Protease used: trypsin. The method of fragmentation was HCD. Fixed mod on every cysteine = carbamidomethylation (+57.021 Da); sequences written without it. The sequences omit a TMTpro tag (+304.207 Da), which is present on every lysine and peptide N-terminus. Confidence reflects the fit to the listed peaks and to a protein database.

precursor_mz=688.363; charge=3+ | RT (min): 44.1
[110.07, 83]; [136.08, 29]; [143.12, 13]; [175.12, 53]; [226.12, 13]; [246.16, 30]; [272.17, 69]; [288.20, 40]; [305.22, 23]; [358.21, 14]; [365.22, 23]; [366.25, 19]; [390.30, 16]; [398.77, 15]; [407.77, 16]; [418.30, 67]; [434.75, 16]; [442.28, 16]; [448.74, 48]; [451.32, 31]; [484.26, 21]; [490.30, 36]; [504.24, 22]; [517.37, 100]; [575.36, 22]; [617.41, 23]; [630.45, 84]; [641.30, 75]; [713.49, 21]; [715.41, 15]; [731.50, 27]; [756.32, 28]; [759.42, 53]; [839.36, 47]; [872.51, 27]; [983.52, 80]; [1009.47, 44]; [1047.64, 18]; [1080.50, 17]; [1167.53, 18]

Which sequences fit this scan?
IVLTTSAGIM(ox)DHEEAR [0.99]

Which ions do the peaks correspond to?
y1 +R 175.12, y2 +A 246.16, y4 +EE 504.24, y5 +H 641.30, y6 +D 756.32, b1 +I 418.30, b2 +V 517.37, b3 +L 630.45, b4 +T 731.50, b8 1047.64, y7-CH4SO 839.36, y9-CH4SO 1009.47, y10-CH4SO 1080.50, y11-CH4SO 1167.53, b4-H2O 713.49, a1 390.30, immonium H 110.07, whole tag 305.22

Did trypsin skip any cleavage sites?
Zero.